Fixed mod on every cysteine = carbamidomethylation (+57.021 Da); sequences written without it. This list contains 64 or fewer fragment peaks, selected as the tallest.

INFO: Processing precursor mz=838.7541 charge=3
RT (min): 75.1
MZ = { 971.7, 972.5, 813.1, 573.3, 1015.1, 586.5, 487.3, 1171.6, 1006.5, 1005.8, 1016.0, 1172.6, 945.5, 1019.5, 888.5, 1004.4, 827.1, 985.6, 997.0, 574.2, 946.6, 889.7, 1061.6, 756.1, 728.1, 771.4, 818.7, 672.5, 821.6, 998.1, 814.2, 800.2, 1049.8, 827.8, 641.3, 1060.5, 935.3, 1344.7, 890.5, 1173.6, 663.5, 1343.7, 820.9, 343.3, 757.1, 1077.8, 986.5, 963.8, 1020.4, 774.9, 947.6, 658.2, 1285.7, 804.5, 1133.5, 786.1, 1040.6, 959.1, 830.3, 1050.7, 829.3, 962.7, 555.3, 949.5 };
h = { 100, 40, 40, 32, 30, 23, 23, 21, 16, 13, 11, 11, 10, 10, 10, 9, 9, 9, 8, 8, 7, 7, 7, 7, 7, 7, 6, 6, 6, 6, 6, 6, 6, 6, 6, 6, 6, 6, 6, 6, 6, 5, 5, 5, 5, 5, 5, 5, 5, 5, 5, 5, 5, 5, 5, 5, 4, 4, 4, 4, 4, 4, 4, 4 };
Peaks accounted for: 343.3 y(3), 888.5 y(8), 945.5 y(9), 1171.6 y(11), 586.5 y(11)^2, 1285.7 y(12), 756.1 y(15)^2, 813.1 y(16)^2, 971.7 y(19)^2, 573.3 b(5), 1004.4 b(9), 1061.6 b(10), 1343.7 b(13), 672.5 b(13)^2, 555.3 b(5)-18, 574.2 b(5) 13C, 946.6 y(9) 13C, 1172.6 y(11) 13C
Suggested sequence: TKEDVPGYNGPANPEGPVYSVPVK, strong
Mods: none; Precursor error: -1.3 ppm; Share of listed intensity explained: 46%; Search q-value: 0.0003; Observed mass: 2513.240 Da; Order not fixed by the main ion series: T1-V5, P6-Y8, P11-A12, P14-E15, P17-V21, P22-K24

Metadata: The sample analysed here came from Magallana gigas. Experimental condition: material: gill mitochondria; extract: phosphoprotein-enriched mitochondrial proteins. Enzyme: trypsin. Fragmentation was carried out by CID. Fragment tolerance: 0.5 m/z.